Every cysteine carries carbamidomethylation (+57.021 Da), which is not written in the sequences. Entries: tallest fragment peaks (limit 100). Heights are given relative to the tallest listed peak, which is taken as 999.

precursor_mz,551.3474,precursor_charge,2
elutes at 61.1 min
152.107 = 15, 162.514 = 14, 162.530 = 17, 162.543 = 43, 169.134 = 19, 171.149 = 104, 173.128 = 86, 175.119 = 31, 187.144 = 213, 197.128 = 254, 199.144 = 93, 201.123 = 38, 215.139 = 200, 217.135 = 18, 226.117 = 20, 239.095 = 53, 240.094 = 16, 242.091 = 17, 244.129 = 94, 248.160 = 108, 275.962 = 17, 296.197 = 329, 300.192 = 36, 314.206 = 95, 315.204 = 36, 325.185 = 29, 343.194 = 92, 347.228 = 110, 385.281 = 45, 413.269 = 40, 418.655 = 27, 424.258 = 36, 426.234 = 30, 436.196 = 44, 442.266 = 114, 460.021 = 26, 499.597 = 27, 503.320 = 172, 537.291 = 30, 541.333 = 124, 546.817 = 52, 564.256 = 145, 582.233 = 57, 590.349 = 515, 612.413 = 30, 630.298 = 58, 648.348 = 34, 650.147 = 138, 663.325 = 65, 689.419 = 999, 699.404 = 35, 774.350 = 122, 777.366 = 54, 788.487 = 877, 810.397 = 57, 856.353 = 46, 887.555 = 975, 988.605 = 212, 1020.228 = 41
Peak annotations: y2 at 248.160, y3 at 347.228, y5 at 503.320, y6 at 590.349, y7 at 689.419, y8 at 788.487, y9 at 887.555, y10 at 988.605, b2 at 215.139, b3 at 314.206, b2-H2O at 197.128, b3-H2O at 296.197, a2 at 187.144, internal VV-CO at 171.149, internal TV-CO at 173.128, internal VV at 199.144, internal TV at 201.123, internal VSG-H2O at 226.117, internal VSG at 244.129, internal TVV at 300.192, internal VVSG at 343.194
Peptide: LTVVVSGVVTK [99%]
Monoisotopic mass: 1100.6805 Da; Mass error: -0.2 ppm; Matched intensity: 76%; Bonds covered: 8 of 10; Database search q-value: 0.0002; Source protein: Death-associated protein 1 (LOC113041949, A0A6P6J7L1); Order not fixed by the main ion series: G7-V8, T10-K11

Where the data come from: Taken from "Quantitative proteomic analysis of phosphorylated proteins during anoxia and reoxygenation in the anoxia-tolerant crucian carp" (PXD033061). The sample material stems from Carassius carassius. Conditions of this sample: material: brain; extract: phosphopeptides (TiO2 enrichment). Peptides were generated by digestion with trypsin. Data acquired on Q Exactive.